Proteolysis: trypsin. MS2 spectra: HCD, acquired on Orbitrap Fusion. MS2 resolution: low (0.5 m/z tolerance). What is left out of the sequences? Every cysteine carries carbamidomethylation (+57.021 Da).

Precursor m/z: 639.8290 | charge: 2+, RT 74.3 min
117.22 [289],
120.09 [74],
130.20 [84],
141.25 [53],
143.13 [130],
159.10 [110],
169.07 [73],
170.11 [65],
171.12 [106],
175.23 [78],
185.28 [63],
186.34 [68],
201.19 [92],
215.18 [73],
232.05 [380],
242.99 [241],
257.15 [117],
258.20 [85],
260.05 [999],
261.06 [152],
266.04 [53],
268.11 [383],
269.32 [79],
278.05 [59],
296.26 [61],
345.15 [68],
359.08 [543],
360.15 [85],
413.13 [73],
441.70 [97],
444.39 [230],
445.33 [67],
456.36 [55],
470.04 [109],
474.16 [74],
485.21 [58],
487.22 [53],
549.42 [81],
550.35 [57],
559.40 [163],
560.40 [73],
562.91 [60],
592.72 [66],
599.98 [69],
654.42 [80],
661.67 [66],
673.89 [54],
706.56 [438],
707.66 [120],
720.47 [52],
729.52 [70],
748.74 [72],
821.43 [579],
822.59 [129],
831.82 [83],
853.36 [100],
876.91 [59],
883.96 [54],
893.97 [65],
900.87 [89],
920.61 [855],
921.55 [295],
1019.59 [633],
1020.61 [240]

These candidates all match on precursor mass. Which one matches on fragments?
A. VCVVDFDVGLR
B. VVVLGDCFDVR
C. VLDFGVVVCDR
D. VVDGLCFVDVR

Answer: A (VCVVDFDVGLR). The number of matched b and y ions is 11 for A, 1 for B, 2 for C and 1 for D.

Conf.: 0.98
What each peak is: y1 = 175.23 | y3 = 345.15 | y4 = 444.39 | y5 = 559.40 | y6 = 706.56 | y7 = 821.43 | y8 = 920.61 | y9 = 1019.59 | b2 = 260.05 | b3 = 359.08 | b6 = 720.47 | a2 = 232.05 | immonium F = 120.09 | b3 isotope = 360.15 | y4 isotope = 445.33 | y5 isotope = 560.40 | y6 isotope = 707.66 | y7 isotope = 822.59 | y8 isotope = 921.55 | y9 isotope = 1020.61